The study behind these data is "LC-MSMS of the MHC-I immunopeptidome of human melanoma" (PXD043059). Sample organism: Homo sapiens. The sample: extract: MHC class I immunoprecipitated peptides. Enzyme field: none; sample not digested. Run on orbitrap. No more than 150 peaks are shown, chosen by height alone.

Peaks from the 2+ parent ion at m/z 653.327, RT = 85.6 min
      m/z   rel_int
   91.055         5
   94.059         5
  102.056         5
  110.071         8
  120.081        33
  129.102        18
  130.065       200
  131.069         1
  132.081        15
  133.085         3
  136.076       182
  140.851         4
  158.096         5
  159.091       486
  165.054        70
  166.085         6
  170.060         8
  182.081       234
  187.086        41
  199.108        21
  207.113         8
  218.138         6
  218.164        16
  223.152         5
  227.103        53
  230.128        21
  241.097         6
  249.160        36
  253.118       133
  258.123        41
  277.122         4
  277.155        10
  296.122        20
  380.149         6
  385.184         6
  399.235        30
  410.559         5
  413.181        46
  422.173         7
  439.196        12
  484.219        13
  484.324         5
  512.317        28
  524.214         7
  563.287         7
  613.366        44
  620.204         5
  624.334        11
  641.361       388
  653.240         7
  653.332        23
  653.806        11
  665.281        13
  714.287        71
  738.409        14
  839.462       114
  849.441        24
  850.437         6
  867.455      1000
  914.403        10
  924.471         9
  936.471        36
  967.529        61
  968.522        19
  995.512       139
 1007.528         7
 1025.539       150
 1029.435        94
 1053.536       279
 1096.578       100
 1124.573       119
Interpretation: RLEIEPEWAY
Match confidence: confident
Mods: none; Theoretical neutral mass: 1304.6401 Da; Matched intensity: 77%; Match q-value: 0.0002; Source protein: Peptidyl-prolyl cis-trans isomerase FKBP3 (FKBP3, Q00688); Taxon: Homo sapiens; Precursor neutral mass: 1304.639 Da; Order not shown by the fragments: R1-E3
Annotation:
867.455: b7
159.091: imm. W
641.361: b5
1053.536: b8
182.081: y1
136.076: imm. Y
1025.539: a8
253.118: y2
1124.573: b9
839.462: a7
1096.578: a9
227.103: EP internal
413.181: PEW internal
613.366: a5
258.123: WA internal
399.235: b3
512.317: b4
849.441: b7-H2O
199.108: EP-CO internal
230.128: WA-CO internal
738.409: b6
484.219: PEWA internal
439.196: y3
624.334: b5-NH3
850.437: b7-H2O iso1
484.324: a4
102.056: imm. E